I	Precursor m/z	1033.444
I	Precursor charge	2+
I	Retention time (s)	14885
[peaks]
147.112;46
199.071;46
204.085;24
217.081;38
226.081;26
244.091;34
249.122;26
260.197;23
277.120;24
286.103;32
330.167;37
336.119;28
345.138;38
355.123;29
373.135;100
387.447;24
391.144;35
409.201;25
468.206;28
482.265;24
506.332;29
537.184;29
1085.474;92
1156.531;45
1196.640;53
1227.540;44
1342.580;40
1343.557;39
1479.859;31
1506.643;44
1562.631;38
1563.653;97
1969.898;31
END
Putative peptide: SSSEIGYDAASNNFVDMMK
Confidence: fairly high
Also possible: none close
PTMs: none
Chemical formula: C86H132N22O33S2
Theoretical neutral mass: 2064.8769 Da
Bond coverage: 8 of 18
Residues whose order the peaks leave open: S1-E4, G6-Y7, S11-D16
Fragment assignments:
y1 147.112
b3-H2O 244.091
internal-SEI 330.167
internal-GYD 336.119
internal-DAAS 345.138
b4-H2O 373.135
b4 391.144
y3 409.201
y9 1085.474
y10 1156.531
y11 1227.540
y12 1342.580
y14 1562.631

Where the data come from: Sample: Trichoplax sp. H2. Experimental condition: material: whole animals. Proteins were cut into peptides with trypsin. Fragment spectra were generated by HCD and measured on Q Exactive.